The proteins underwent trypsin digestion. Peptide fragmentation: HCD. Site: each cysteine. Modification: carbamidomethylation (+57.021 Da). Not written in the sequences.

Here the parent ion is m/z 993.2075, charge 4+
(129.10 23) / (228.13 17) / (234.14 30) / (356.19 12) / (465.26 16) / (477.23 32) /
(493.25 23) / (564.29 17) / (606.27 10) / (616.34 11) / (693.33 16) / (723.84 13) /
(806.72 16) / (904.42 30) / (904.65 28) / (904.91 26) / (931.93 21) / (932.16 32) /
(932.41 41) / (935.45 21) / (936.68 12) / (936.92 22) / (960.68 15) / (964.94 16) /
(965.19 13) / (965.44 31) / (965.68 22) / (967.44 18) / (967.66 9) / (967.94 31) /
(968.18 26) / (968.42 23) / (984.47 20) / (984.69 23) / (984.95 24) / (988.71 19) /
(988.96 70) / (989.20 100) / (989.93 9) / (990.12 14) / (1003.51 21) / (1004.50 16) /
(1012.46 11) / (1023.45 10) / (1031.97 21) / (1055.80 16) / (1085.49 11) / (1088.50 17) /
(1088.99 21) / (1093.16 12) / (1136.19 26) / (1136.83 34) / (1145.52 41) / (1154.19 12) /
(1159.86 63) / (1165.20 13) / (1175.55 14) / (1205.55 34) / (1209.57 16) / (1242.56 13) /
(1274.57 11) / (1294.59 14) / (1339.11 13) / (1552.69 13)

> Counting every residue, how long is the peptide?
Peptide length = 34 residues.

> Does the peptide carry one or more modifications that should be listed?
Yes, record deamidation on N23.

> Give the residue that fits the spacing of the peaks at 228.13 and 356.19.
Peak-to-peak difference 128.06; matches glutamine (Q), residue mass 128.06.

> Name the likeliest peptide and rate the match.
LNQHAELETEEEEKNLEEQTERN[Deamidated]GDVANLENESK (90%)

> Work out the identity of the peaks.
234.14: y2
477.23: y4
606.27: y5
1003.51: y9
1175.55: y11
723.84: y13²⁺
967.44: y17²⁺
1031.97: y18²⁺
1088.50: y19²⁺
1145.52: y20²⁺
1209.57: y21²⁺
806.72: y21³⁺
1012.46: y26³⁺
1093.16: y28³⁺
1136.19: y29³⁺
1159.86: y30³⁺
1205.55: y31³⁺
964.94: y33⁴⁺
228.13: b2
356.19: b3
493.25: b4
564.29: b5
693.33: b6
935.45: b8
1294.59: b11
1552.69: b13
932.41: b23³⁺
1165.20: b30³⁺
129.10: y1-H2O
1023.45: y18-NH3²⁺
465.26: a4
988.71: prec-H2O⁴⁺
988.96: prec-NH3⁴⁺
965.19: y33⁴⁺ isotope
965.44: y33⁴⁺ 2nd isotope
965.68: y33⁴⁺ 3rd isotope
967.94: y17²⁺ isotope
989.20: prec-NH3⁴⁺ isotope